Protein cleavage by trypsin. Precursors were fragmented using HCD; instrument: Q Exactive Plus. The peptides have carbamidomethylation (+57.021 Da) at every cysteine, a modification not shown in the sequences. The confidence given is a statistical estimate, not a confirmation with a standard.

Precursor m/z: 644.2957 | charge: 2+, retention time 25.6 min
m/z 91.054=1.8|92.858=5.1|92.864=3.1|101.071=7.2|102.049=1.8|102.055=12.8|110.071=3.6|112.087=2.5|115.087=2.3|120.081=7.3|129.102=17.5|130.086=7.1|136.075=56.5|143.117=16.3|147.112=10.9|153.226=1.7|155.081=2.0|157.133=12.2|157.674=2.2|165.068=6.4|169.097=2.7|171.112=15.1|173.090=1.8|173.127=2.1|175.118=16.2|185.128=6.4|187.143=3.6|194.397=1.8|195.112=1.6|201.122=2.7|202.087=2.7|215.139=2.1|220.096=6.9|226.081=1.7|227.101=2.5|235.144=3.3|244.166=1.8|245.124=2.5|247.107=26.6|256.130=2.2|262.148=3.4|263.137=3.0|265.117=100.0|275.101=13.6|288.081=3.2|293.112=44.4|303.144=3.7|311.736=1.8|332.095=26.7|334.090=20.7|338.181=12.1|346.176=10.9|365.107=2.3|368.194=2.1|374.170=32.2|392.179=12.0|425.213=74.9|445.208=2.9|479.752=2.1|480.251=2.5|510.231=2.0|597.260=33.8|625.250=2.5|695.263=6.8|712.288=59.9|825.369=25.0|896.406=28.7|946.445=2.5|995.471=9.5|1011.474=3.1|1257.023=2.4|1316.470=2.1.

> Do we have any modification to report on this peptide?
Yes, specifically deamidation on N6.

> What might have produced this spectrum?
EYVAIN[+0.9840]GDYRS
Assignment confidence: firm

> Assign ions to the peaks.
102.055 a1, 112.087 imm(R-NH3), 136.075 imm(Y), 143.117 internal VA-CO, 157.133 internal AI-CO, 171.112 internal VA, 185.128 internal AI, 235.144 internal YV-CO, 245.124 y2-NH3, 262.148 y2, 263.137 internal YV, 265.117 a2, 275.101 b2-H2O, 288.081 internal N[+0.9840]GD, 293.112 b2, 374.170 b3-H2O, 392.179 b3, 425.213 y3, 445.208 b4-H2O, 597.260 y5, 695.263 y6-NH3, 712.288 y6, 825.369 y7, 896.406 y8, 995.471 y9

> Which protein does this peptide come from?
Arginine biosynthesis bifunctional protein ArgJ (argJ, A0A9W6GSB4, Methylocystis echinoides), residues 405 to 415.